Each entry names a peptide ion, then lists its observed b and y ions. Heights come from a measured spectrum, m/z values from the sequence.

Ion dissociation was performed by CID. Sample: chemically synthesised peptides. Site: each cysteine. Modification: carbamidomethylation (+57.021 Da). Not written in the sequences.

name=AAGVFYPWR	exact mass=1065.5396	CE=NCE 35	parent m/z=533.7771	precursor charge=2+
m/z,Abund,Ion
200.103,7,b3
299.171,31,b4
384.695,1,y5 2+
446.240,23,b5
458.251,23,y3
462.740,6,y7 2+
498.259,2,y8 2+
609.303,17,b6
621.314,35,y4
768.383,100,y5
867.451,2,y6
892.435,2,b8
924.473,10,y7

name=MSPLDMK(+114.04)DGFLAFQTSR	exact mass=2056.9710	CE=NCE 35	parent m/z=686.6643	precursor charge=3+
m/z,Abund,Ion
219.080,7,b2
262.151,8,y2
316.133,2,b3
319.666,8,y5 2+
355.185,3,y6 2+
363.199,18,y3
411.727,10,y7 2+
429.217,7,b4
485.261,3,y8 2+
491.257,35,y4
516.728,3,b8 2+
544.244,17,b5
545.239,5,b9 2+
571.285,3,y10 2+
618.773,13,b10 2+
638.326,100,y5
675.284,68,b6
692.354,7,y11 2+
709.363,95,y6
710.834,37,b12 2+
757.875,10,y12 2+
784.368,7,b13 2+
815.388,27,y13 2+
822.447,30,y7
848.397,8,b14 2+
871.930,8,y14 2+
898.921,7,b15 2+
917.422,5,b7
920.457,90,y15 2+
942.437,7,b16 2+
963.973,13,y16 2+
969.515,5,y8
1026.537,5,y9
1032.449,3,b8
1089.470,2,b9
1141.564,2,y10
1236.539,5,b10
1349.623,2,b11

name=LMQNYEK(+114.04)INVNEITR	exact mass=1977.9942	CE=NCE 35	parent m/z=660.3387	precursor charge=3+
m/z,Abund,Ion
245.132,8,b2
259.650,3,y4 2+
276.167,7,y2
316.672,1,y5 2+
366.206,2,y6 2+
373.190,6,b3
389.251,15,y3
423.227,5,y7 2+
479.769,8,y8 2+
487.233,6,b4
511.242,3,b7 2+
518.293,16,y4
567.784,11,b8 2+
600.838,16,y9 2+
624.806,14,b9 2+
632.336,85,y5
650.297,11,b5
665.360,6,y10 2+
674.340,14,b10 2+
731.405,38,y6
746.891,19,y11 2+
779.339,21,b6
795.883,11,b12 2+
803.913,29,y12 2+
845.448,55,y7
852.425,5,b13 2+
867.942,100,y13 2+
902.949,3,b14 2+
933.462,9,y14 2+
958.532,12,y8
1021.477,8,b7
1134.561,5,b8
1200.670,1,y9

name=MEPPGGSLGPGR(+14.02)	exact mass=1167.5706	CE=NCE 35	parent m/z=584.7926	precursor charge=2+
m/z,Abund,Ion
261.090,1,b2
455.196,100,b4
811.442,2,y9
908.495,3,y10

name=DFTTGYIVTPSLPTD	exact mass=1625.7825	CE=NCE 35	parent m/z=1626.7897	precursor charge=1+
m/z,Abund,Ion
629.314,37,y6
685.283,3,b6
730.362,34,y7
798.367,8,b7
829.430,12,y8
897.435,13,b8
942.514,6,y9
998.483,61,b9
1095.536,7,b10
1105.578,1,y10
1162.599,3,y11
1182.568,7,b11
1263.647,1,y12
1295.652,100,b12
1364.694,2,y13
1493.752,5,b14

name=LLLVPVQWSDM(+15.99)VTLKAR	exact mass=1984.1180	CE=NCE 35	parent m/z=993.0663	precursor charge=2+
m/z,Abund,Ion
340.259,8,b3
374.251,3,y3
439.328,4,b4
487.335,2,y4
536.381,2,b5
588.383,3,y5
635.449,3,b6
675.845,2,y11 2+
687.451,2,y6
763.508,2,b7
773.906,100,y13 2+
823.440,24,y14 2+
834.487,17,y7
870.492,1,b15 2+
879.982,12,y15 2+
906.010,1,b16 2+
936.524,2,y16 2+
949.514,8,y8
1036.546,11,y9
1151.646,7,b10
1222.625,11,y10
1350.683,6,y11
1397.750,1,b12
1449.752,1,y12
1546.805,63,y13
1611.881,2,b14
1645.873,2,y14
1811.014,2,b16